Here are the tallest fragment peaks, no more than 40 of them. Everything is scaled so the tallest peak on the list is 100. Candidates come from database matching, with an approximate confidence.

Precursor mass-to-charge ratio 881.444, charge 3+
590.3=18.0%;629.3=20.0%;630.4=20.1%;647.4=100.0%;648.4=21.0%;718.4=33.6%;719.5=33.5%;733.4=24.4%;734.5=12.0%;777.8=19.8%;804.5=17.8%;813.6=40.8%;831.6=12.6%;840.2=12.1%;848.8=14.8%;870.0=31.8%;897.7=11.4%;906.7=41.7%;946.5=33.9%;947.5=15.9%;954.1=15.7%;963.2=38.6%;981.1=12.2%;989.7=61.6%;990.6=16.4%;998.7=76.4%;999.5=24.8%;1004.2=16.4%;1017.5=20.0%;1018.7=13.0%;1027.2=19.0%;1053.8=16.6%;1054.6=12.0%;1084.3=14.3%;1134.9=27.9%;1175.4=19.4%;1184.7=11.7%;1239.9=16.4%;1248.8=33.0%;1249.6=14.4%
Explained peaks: y5 at 590.3; y6 +G at 647.4; y7 +A at 718.4; y8 +I at 831.6; y9 +D at 946.5; y10 +A at 1017.5; b15++ at 813.6; b17++ +AD at 906.7; b18++ +I at 963.2; b19++ +A at 998.7; b20++ +G at 1027.2; b21++ +N at 1084.3; b24++ +TVE at 1248.8; y6-H2O at 629.3; b18-H2O++ at 954.1; b19-H2O++ at 989.7; b23-H2O++ at 1175.4; y6 13C at 648.4; y9 13C at 947.5; y10 13C at 1018.7
Leading candidate: TIQTSEHDDTITIVAADIAGNTVEK - very likely
Monoisotopic mass: 2641.3083 Da | Bond coverage: 8 of 24 | Measured neutral mass: 2641.310 Da | Stretches of unproven order: T1-A15, T22-E24

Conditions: Species in the dataset: Bathymodiolus thermophilus and Bathymodiolus azoricus. The sample: material: gill tissue. Digestion of the proteins employed trypsin. Expect fragment mass errors of up to 0.5 m/z.